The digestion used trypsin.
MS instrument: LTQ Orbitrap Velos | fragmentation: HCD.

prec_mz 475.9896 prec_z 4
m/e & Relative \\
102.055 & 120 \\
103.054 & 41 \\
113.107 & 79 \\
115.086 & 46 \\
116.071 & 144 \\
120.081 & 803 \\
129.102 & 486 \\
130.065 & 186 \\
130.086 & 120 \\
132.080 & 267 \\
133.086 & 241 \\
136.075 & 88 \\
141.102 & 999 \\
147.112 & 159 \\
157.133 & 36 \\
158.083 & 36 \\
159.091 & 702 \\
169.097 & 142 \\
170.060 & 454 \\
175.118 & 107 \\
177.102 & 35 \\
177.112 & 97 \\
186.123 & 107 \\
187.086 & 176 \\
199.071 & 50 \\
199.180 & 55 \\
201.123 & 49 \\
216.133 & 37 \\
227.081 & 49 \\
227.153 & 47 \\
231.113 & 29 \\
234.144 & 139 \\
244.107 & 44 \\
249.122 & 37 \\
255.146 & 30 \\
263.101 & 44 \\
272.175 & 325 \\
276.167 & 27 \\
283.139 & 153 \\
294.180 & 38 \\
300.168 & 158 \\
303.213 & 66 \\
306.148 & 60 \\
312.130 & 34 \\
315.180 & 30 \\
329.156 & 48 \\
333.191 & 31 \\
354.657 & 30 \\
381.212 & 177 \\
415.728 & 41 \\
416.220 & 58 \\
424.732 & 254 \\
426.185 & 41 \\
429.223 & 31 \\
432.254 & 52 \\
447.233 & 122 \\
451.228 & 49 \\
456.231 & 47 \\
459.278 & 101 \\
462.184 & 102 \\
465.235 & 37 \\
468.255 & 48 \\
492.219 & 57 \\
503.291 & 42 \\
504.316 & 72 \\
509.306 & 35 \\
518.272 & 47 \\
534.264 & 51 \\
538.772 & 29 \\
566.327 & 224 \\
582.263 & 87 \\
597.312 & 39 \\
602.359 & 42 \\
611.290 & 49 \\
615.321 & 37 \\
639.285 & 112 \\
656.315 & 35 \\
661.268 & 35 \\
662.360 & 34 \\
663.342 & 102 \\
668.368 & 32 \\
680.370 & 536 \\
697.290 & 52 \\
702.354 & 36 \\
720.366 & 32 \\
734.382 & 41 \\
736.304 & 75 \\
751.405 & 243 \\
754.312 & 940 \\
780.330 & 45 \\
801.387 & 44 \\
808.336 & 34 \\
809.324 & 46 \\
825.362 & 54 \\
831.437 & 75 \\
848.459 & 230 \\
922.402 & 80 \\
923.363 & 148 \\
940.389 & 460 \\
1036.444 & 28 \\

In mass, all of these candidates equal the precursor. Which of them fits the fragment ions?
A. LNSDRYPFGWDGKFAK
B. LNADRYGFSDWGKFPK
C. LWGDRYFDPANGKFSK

Answer: C (LWGDRYFDPANGKFSK). Matches among the b and y ions: 2 for A, 1 for B and 12 for C.

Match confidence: near certain
Fragment annotation:
147.112	y1
234.144	y2
381.212	y3
509.306	y4
566.327	y5
680.370	y6
751.405	y7
848.459	y8
424.732	y8²⁺
801.387	y14²⁺
300.168	b2
611.290	b10²⁺
129.102	y1-H2O
130.086	y1-NH3
216.133	y2-H2O
662.360	y6-H2O
663.342	y6-NH3
734.382	y7-NH3
831.437	y8-NH3
415.728	y8-H2O²⁺
416.220	y8-NH3²⁺
306.148	b5-NH3²⁺
1036.444	b8-NH3
272.175	a2
283.139	internal PAN
329.156	internal GDR
333.191	internal GKF
447.233	internal NGKF
468.255	internal PANGK
492.219	internal GDRY
582.263	internal DRYF
615.321	internal PANGKF
120.081	immonium F
136.075	immonium Y
159.091	immonium W